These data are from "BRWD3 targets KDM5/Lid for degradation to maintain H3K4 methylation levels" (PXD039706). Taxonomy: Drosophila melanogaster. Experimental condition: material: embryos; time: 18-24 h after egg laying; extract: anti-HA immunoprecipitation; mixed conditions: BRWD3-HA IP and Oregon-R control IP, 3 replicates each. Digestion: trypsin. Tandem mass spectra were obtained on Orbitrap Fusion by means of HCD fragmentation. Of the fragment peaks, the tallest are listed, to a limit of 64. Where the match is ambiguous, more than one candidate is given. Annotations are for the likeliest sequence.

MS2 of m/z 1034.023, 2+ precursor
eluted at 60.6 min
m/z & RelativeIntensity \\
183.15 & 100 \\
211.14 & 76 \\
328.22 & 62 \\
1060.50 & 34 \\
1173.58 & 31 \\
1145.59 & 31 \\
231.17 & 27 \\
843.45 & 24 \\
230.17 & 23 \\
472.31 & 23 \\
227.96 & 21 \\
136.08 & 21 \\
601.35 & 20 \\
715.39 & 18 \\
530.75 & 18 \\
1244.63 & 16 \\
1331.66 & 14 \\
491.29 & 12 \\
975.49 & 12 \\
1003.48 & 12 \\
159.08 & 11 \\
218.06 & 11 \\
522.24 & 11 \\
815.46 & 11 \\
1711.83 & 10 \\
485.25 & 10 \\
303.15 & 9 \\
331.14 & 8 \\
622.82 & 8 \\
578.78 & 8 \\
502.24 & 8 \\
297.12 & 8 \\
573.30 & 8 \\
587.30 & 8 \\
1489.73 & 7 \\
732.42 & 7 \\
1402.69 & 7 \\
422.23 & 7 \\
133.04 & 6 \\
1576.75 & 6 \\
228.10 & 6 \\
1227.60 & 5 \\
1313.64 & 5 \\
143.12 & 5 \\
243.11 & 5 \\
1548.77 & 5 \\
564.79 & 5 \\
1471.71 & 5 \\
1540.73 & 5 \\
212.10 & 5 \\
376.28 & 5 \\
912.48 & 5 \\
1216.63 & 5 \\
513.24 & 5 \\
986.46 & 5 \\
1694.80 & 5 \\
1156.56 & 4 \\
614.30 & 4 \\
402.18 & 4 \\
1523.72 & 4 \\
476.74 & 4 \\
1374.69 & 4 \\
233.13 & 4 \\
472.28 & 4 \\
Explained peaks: 133.04 imm. C(cam); 136.08 imm. Y; 159.08 int. AS; 183.15 int. PL-CO; 211.14 int. PL; 218.06 int. C(cam)G; 230.17 intact tag; 231.17 y(2); 243.11 int. NQ; 328.22 y(3); 331.14 int. C(cam)GI; 402.18 int. C(cam)GIA; 472.31 b(2); 491.29 y(4); 578.78 b(8)-NH3^2+; 587.30 b(8)^2+; 601.35 b(3); 614.30 b(9)-NH3^2+; 622.82 b(9)^2+; 715.39 b(4); 815.46 a(5); 843.45 b(5); 975.49 b(16)^2+; 986.46 b(6)-NH3; 1003.48 b(6); 1060.50 b(7); 1145.59 a(8); 1156.56 b(8)-NH3; 1173.58 b(8); 1216.63 a(9); 1227.60 b(9)-NH3; 1244.63 b(9); 1313.64 b(10)-H2O; 1331.66 b(10); 1374.69 a(11); 1402.69 b(11); 1471.71 b(12)-H2O; 1489.73 b(12); 1548.77 a(13); 1576.75 b(13)
Rank 1: NK(tmt)ENQC(cam)GIASASSYPLV, confident
Mods: a TMT 6/10/11-plex tag on K2 and carbamidomethylation on C6; Matched intensity: 80%; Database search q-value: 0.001; Observed mass: 2066.031 Da; Order not shown by the fragments: N1-K2